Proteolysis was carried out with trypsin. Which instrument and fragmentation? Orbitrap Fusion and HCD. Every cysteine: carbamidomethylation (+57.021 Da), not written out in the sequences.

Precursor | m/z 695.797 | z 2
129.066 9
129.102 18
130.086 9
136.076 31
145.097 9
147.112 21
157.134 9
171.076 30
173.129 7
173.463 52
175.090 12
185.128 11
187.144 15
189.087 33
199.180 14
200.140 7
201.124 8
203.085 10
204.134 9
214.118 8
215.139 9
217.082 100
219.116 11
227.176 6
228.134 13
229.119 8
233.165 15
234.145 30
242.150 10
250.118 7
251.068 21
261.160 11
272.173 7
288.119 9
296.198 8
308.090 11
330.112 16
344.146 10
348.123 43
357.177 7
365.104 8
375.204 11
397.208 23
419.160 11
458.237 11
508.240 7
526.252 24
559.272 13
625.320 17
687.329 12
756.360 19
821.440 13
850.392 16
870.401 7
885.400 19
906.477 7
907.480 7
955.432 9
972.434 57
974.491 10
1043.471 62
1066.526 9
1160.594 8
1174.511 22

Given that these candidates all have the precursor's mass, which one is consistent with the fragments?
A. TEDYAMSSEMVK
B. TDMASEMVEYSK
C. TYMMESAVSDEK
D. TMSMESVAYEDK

Option B. Matching b and y ions: 1 for A, 13 for B, 1 for C and 1 for D.

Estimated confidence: confident
Peaks accounted for: y1-18 (129.102), y1-17 (130.086), imm Y (136.076), y1 (147.112), MA-28 internal (175.090), a2 (189.087), VE-28 internal (201.124), MA internal (203.085), b2 (217.082), VE internal (229.119), y2 (234.145), ASE internal (288.119), b3-18 (330.112), b3 (348.123), y3 (397.208), b4 (419.160), y4-18 (508.240), y4 (526.252), y5 (625.320), y6 (756.360), y7 (885.400), y8 (972.434), y9 (1043.471), y10 (1174.511)